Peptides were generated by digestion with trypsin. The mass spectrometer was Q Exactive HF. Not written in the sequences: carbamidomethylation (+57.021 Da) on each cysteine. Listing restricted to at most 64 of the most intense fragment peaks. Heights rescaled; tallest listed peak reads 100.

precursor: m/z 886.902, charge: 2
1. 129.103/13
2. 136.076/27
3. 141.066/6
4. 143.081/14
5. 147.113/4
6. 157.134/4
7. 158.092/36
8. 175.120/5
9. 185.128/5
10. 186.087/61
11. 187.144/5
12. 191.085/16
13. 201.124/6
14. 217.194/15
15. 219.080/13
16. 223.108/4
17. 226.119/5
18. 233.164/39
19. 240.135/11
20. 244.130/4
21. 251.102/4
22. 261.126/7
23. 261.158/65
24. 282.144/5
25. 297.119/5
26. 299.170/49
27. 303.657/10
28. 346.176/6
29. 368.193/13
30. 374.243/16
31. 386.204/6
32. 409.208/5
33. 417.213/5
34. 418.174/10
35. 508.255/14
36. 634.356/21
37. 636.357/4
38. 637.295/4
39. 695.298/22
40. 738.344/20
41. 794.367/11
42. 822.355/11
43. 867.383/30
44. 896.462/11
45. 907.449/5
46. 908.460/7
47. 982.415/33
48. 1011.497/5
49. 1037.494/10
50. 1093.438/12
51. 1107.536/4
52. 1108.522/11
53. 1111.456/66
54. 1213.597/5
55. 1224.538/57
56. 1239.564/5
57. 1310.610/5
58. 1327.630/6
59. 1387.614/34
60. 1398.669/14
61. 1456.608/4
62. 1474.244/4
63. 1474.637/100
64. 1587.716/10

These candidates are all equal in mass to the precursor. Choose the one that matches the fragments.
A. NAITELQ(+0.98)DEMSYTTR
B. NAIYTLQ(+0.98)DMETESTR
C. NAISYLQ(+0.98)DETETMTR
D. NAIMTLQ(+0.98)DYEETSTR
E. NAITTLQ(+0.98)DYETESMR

C; NAISYLQ(+0.98)DETETMTR.

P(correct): 0.99
Matched peaks: y1 (175.120), y4 (508.255), y5 (637.295), y6 (738.344), y7 (867.383), y8 (982.415), y9 (1111.456), y10 (1224.538), y11 (1387.614), y12 (1474.637), y13 (1587.716), y13^2+ (794.367), b2 (186.087), b3 (299.170), b4 (386.204), y9-18 (1093.438), b3-17 (282.144), b4-18 (368.193), a2 (158.092), int. AI-28 (157.134), int. AI (185.128), int. IS (201.124), int. SY-28 (223.108), int. SY (251.102), imm(Y) (136.076)